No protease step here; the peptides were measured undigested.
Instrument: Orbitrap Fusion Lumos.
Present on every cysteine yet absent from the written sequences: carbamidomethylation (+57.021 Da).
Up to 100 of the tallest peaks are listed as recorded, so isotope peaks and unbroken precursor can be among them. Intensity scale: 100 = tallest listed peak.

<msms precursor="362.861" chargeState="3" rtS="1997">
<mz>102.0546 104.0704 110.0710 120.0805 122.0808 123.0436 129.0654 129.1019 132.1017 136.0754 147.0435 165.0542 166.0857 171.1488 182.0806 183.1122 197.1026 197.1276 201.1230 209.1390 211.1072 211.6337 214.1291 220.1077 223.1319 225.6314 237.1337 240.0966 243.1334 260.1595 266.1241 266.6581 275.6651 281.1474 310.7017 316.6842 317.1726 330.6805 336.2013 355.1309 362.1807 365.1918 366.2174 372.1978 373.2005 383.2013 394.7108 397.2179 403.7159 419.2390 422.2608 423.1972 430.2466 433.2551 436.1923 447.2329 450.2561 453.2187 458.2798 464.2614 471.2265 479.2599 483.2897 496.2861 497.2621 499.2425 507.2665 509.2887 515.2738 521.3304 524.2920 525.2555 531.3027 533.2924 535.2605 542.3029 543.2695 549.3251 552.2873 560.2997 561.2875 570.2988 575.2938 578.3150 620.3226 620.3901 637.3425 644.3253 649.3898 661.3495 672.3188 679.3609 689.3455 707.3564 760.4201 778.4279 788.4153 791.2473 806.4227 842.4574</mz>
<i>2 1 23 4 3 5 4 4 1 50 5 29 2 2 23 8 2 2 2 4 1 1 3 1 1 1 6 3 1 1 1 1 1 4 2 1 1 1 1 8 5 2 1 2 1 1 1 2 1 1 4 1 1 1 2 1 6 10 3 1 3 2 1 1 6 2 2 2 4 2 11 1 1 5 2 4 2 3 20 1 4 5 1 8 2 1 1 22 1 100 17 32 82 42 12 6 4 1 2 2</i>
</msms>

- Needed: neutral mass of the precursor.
  Neutral mass: 1085.561 Da; formula: (m/z − 1.00728) × 3.

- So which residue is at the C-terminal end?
  Tyrosine (Y)

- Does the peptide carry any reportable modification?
  None to report.

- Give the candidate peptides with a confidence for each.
  1. EQGRVHVVY (99%)

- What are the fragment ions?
  102.0546 a(1) | 110.0710 Imm-H | 136.0754 Imm-Y | 182.0806 y(1) | 209.1390 int. VH-CO | 214.1291 int. GR | 237.1337 int. VH | 240.0966 b(2)-H2O | 281.1474 y(2) | 336.2013 int. VHV | 394.7108 b(7)-H2O^2 | 403.7159 b(7)^2 | 450.2561 int. GRVH | 453.2187 b(4)-H2O | 471.2265 b(4) | 479.2599 y(8)^2 | 542.3029 a(5) | 552.2873 b(5)-H2O | 570.2988 b(5) | 679.3609 a(6) | 689.3455 b(6)-H2O | 707.3564 b(6) | 778.4279 a(7) | 788.4153 b(7)-H2O | 806.4227 b(7)

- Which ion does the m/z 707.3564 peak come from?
  The peak at m/z 707.3564 is the ion b(6), which here means the first 6 residues (EQGRVH), charge 1+.

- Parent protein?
  A disintegrin and metalloproteinase with thrombospondin motifs 2 (ADAMTS2, O95450, Homo sapiens), residues 204 to 212.

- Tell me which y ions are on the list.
  y1, y2 and y8.

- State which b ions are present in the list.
  b4, b5, b6 and b7.